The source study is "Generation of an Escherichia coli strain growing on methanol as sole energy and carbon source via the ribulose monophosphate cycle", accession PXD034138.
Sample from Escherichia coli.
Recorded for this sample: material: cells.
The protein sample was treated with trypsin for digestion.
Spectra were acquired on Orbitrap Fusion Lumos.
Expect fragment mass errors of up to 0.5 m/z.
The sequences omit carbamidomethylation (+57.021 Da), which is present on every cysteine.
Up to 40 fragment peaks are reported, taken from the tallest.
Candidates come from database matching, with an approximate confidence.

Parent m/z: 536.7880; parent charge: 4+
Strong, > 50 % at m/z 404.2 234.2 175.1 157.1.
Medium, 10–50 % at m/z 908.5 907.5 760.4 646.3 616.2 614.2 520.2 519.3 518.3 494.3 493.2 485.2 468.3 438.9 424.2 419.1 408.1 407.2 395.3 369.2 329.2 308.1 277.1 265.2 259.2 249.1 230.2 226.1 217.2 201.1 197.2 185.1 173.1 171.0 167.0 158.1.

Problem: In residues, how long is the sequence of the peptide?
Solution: Number of residues: 19.

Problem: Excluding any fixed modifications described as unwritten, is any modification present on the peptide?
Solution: No modification to report.

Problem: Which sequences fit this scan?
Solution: ALTKAEMSEYLFDKLGLSK
Conf.: secure
Could also be: nothing close

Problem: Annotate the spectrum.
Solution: y2 (234.2), y4 (404.2), y5^2+ (259.2), y7 (760.4), y8 (907.5), y10^3+ (395.3), b2 (185.1), b5 (485.2), b6 (614.2), b6^2+ (308.1), y3-H2O (329.2), b5-NH3 (468.3), a2 (157.1)

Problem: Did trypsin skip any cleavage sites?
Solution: Yes: after K4 and K14 (2 in all).

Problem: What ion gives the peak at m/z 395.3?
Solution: The ion at m/z 395.3 is y10^3+, corresponding to the last 10 residues (YLFDKLGLSK), charge 3+.

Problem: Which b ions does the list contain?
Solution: b2, b5 and b6.

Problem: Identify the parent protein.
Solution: Integration host factor subunit alpha (ihfA, P0A6X9), residues 2 to 20.